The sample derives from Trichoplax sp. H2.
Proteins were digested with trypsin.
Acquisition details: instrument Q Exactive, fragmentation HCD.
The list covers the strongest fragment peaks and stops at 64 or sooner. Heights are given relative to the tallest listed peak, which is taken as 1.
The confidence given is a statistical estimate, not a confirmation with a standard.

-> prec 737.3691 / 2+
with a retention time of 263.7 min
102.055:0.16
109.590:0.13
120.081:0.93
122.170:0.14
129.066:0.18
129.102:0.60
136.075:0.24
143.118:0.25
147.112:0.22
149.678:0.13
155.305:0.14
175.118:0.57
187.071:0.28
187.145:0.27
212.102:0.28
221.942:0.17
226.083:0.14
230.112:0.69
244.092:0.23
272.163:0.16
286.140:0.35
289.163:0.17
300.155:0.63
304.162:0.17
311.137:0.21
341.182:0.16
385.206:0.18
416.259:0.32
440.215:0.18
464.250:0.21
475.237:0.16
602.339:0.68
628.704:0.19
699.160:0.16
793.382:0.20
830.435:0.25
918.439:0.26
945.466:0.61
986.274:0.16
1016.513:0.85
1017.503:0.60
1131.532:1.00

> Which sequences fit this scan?
GATLDADEVWGALR (confidence 0.99)

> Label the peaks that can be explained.
mz,ion
102.055,E immonium
129.066,b_2
175.118,y_1
212.102,b_3-H2O
230.112,b_3
300.155,internal-LDA
416.259,y_4
440.215,b_5-H2O
602.339,y_5
945.466,y_8
1016.513,y_9
1131.532,y_10

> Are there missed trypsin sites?
There are none.

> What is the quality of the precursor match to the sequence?
The m/z calculates to 737.3703, so the error is -1.6 ppm.

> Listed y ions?
y1, y4, y5, y8, y9 and y10.

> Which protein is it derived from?
Beta-hexosaminidase (TRIADDRAFT_30868, B3S8D4, Trichoplax adhaerens), residues 122 to 135.